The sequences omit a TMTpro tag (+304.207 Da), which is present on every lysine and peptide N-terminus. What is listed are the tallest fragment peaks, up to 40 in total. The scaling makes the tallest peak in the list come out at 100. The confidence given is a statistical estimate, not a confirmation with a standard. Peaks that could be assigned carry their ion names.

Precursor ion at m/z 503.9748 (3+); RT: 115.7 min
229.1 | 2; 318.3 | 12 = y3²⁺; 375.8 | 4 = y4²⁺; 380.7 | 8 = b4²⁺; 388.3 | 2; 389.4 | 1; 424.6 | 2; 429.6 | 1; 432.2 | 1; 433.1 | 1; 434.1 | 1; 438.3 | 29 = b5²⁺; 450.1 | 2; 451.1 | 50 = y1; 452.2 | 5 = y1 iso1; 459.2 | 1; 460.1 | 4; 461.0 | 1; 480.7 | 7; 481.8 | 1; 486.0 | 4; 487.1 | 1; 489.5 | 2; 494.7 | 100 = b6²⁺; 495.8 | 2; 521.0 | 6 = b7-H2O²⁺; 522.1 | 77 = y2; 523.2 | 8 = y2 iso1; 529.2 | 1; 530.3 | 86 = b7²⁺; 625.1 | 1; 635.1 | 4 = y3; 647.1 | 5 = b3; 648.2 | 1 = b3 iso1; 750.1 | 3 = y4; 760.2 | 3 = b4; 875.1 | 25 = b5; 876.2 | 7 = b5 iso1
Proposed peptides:
1. EVNLDIAK - probable, 85%
2. QDVIDIAK - outside chance, 10%
The evidence is split between these peptides.
Mods: only the fixed ones | Formula: C55[13C]14H118N12[15N]4O20 | Monoisotopic mass: 1508.9059 Da | Precursor mass error: -2.2 ppm | Bond coverage: 5 of 7 | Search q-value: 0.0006 | Residues whose order the peaks leave open: E1-N3

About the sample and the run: The sample analysed here came from Bacillus phage SPO1. Conditions of this sample: material: phage-infected cell lysate; extract: soluble protein after heat treatment (PISA); multiplexed conditions: buffer control, 3′3′-cGAMP 200 µM, 3′3′-cGG 200 µM; heat gradient 48–58 °C. Proteins were digested with trypsin. MS instrument: Orbitrap Eclipse | fragmentation: CID. Expect fragment mass errors of up to 0.5 m/z.